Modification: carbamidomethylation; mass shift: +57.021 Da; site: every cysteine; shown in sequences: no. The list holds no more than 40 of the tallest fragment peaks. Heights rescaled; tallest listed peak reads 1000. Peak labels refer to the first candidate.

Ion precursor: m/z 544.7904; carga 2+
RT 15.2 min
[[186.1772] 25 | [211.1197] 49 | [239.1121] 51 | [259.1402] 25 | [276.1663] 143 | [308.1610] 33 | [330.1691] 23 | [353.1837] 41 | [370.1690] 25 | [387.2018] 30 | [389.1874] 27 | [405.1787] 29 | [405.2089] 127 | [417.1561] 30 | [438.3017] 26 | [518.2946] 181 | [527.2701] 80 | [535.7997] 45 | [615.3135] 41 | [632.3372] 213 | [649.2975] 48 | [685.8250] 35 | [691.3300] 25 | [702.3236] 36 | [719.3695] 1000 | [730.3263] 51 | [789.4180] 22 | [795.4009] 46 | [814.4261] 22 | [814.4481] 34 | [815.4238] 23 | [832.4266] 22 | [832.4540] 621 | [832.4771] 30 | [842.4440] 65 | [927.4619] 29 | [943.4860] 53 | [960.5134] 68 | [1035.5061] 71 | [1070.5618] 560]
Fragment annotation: b(2)-H2O (239.1121), y(2)-NH3 (259.1402), y(2) (276.1663), y(5)-NH3^2+ (308.1610), b(3)-NH3 (353.1837), y(3)-H2O (387.2018), y(3) (405.2089), y(4) (518.2946), y(5)-NH3 (615.3135), y(5) (632.3372), y(6) (719.3695), b(7)-H2O (795.4009), y(7)-H2O (814.4481), y(7)-NH3 (815.4238), y(7) (832.4540), y(8)-NH3 (943.4860), y(8) (960.5134)
Peptide candidates:
#1 QQISNIETR, probability 99%
PTMs: none
Elemental formula: C44H77N15O17
Matched intensity: 67%
Bonds covered: 7 of 8
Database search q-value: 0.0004

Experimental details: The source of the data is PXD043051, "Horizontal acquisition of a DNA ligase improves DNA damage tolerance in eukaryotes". Sample source (organism): Adineta vaga. Recorded for this sample: material: whole animal soluble protein extract. Cleaved with trypsin. Acquired on timsTOF Pro.